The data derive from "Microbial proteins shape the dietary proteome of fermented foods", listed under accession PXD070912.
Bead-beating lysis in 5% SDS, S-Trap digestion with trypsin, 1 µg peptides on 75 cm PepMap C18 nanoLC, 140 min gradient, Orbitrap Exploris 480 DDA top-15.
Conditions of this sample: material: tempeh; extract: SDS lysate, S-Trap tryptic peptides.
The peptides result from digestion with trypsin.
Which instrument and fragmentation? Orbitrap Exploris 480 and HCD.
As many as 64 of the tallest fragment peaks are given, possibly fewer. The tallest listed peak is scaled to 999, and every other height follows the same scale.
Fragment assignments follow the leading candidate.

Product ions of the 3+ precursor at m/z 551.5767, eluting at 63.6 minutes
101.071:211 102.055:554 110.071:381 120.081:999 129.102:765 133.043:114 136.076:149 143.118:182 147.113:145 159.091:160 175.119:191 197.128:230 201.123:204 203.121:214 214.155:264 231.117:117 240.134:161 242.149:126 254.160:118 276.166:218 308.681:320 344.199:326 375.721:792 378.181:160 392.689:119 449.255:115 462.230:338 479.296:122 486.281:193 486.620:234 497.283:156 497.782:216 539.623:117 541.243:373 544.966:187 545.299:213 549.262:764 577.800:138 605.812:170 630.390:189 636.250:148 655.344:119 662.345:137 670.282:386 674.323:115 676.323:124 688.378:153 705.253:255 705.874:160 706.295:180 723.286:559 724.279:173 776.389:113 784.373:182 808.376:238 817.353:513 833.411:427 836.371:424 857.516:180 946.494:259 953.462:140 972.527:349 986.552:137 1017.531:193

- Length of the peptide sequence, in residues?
  13 residues long.

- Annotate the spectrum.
  imm. E 102.06 | imm. F 120.08 | y(1)-H2O 129.10 | imm. C(cam) 133.04 | imm. Y 136.08 | y(1) 147.11 | y(2)-NH3 201.12 | y(3) 378.18 | y(4) 541.24 | b(5) 636.25 | y(5) 670.28 | b(6) 723.29 | a(7) 808.38 | y(6) 817.35 | b(7) 836.37

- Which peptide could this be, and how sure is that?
  RC[Carbamidomethyl]FDGSLFEYC[Carbamidomethyl]AK
Conf.: near certain, 99%
Probably mixed in: QLAALHALGNISGETR [z=3] - y(1) 175.12 | b(2) 242.15 | y(2) 276.17 | y(4) 462.23 | y(5) 549.26 | y(6) 662.35 | y(7) 776.39 | y(8) 833.41 | y(9) 946.49 | y(10) 1017.53